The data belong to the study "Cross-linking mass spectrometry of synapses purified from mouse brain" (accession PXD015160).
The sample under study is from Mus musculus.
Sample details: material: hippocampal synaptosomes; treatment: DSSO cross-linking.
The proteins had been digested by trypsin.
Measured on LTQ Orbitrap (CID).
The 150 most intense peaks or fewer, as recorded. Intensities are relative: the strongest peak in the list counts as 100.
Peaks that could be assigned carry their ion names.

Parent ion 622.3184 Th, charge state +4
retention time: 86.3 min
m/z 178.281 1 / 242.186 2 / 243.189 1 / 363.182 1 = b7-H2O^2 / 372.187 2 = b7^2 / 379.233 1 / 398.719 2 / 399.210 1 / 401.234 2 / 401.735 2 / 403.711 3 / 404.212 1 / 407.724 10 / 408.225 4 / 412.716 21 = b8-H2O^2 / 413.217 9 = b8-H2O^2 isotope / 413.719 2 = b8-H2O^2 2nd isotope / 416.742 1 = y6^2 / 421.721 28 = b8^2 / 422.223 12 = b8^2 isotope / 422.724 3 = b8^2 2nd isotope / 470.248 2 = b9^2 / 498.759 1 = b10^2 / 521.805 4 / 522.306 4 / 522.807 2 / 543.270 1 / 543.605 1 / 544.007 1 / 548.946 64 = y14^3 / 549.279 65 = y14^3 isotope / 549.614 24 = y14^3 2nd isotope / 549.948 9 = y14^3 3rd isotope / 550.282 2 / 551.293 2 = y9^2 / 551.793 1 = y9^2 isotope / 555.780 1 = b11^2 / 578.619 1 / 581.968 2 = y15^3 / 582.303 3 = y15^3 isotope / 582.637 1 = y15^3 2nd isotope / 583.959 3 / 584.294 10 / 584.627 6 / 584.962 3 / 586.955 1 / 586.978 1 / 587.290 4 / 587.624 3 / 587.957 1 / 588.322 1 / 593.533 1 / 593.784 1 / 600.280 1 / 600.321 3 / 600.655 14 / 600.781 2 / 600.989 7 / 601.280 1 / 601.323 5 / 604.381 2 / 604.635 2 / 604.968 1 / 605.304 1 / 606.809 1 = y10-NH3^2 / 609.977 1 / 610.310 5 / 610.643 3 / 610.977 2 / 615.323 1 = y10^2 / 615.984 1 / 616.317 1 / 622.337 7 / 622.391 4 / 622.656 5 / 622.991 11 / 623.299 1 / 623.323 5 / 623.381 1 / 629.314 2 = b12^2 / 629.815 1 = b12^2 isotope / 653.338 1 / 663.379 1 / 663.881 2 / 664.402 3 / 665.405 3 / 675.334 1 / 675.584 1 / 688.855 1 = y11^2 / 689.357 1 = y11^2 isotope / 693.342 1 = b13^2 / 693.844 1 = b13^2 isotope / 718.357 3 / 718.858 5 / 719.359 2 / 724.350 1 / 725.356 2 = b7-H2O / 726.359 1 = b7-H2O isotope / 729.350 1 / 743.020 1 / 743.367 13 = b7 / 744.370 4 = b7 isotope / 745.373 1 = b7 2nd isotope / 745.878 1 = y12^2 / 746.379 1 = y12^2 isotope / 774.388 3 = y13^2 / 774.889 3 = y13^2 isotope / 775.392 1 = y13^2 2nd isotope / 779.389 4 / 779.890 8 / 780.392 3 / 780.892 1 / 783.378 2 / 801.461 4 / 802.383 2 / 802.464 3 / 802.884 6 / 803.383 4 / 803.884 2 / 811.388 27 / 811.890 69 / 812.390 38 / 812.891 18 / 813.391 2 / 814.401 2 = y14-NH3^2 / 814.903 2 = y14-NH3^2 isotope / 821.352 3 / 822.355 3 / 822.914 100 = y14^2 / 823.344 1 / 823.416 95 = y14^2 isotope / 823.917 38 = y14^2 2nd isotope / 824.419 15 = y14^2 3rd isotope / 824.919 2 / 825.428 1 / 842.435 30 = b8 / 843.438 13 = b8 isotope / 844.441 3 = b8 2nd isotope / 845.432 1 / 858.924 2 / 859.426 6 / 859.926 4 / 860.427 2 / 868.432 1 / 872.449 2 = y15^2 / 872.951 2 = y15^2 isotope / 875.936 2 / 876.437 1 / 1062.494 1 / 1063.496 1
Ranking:
#1 ERGLGTEVPGNFQGPDPYRQLR	0.90
Modifications: none
Elemental formula: C108H168N34O34
Theoretical neutral mass: 2485.2462 Da
Error: -0.7 ppm
Bonds covered: 8 of 21
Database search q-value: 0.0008
Observed mass: 2485.244 Da
Stretches of unproven order: E1-E7, G14-D16, P17-R22